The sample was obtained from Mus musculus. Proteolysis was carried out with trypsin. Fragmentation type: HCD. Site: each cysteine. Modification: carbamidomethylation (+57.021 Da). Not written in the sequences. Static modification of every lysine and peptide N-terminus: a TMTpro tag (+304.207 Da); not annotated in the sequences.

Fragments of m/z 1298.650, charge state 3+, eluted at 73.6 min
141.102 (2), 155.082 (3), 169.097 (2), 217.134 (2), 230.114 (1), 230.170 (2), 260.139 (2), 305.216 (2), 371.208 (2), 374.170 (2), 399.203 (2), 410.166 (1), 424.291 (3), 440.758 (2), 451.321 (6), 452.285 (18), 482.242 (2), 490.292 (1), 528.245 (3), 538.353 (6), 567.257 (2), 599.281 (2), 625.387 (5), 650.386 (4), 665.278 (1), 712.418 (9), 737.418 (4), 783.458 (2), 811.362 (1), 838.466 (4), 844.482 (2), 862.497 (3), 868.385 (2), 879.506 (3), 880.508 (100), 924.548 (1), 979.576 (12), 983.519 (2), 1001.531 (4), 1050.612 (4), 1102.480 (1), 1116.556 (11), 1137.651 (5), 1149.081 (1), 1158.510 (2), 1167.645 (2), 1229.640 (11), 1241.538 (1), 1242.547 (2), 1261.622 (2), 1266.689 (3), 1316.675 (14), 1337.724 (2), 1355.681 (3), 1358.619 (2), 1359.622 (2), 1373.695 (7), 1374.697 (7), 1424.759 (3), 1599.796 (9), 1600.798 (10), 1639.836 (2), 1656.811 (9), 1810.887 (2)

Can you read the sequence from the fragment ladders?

A neutral mass of 3892.928 Da follows from the precursor at m/z 1298.650 with charge 3+.

Beginning at water plus a proton (19.018), read the y ions from the C-terminus:
y1 451.321: +432.303 = K(+304.21)
y2 538.353: +87.032 = S
y3 625.387: +87.034 = S
y4 712.418: +87.031 = S
y5 783.458: +71.040 = A
y6 880.508: +97.050 = P
y7 979.576: +99.068 = V
y8 1050.612: +71.036 = A
y9 1137.651: +87.039 = S
y10 1266.689: +129.038 = E
y11 1337.724: +71.035 = A
y12 1424.759: +87.035 = S
Remainder from the last y ion to MH+: 2469.18 = unidentified residues

Reading the b ions from the N-terminus, with a proton (1.007) as the start:
b1 452.285: +451.278 = F with the terminal +304.21
b3 650.386: +198.101 = a gap consistent with P + T
b4 737.418: +87.032 = S
b5 838.466: +101.048 = T
b6 1001.531: +163.065 = Y
b7 1116.556: +115.025 = D
b8 1229.640: +113.084 = L/I
b9 1316.675: +87.035 = S
b10 1373.695: +57.020 = G
b12 1599.796: +226.101 = a gap consistent with E + P
b13 1656.811: +57.015 = G
b15 1810.887: +154.076 = a gap consistent with G + P

Joining the ladders at b 1810.887 and y 1424.759: 659.30 = unidentified residues

Partial sequence: F<198.101>STYDLSG<226.101>G<154.076><659.30>SAESAVPASSSK. L stands for leucine or isoleucine, which have the same mass.

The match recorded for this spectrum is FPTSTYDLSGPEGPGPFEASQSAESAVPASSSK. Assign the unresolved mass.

PT weighs 198.100, for the gap of 198.101.
PE weighs 226.095, for the gap of 226.101.
PG weighs 154.074, for the gap of 154.076.
PFEASQ weighs 659.291, for the gap of 659.30.
Whole peptide: calculated 3892.914 Da, measured 3892.928.

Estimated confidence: secure, 99%
Ions assigned:
141.102,int(PA-CO)
155.082,int(GP)
169.097,int(PA)
305.216,tag ion
374.170,int(PFE)
399.203,int(PGPF)
424.291,a1
440.758,y6++
451.321,y1
452.285,b1
490.292,y7++
528.245,int(PGPFE)
538.353,y2
599.281,int(PGPFEA)
625.387,y3
650.386,b3
665.278,int(PTSTYD)
712.418,y4
737.418,b4
783.458,y5
838.466,b5
862.497,y6-H2O
880.508,y6
979.576,y7
983.519,b6-H2O
1001.531,b6
1050.612,y8
1116.556,b7
1137.651,y9
1229.640,b8
1266.689,y10
1316.675,b9
1337.724,y11
1355.681,b10-H2O
1373.695,b10
1374.697,b10 13C
1424.759,y12
1599.796,b12
1600.798,b12 13C
1656.811,b13
1810.887,b15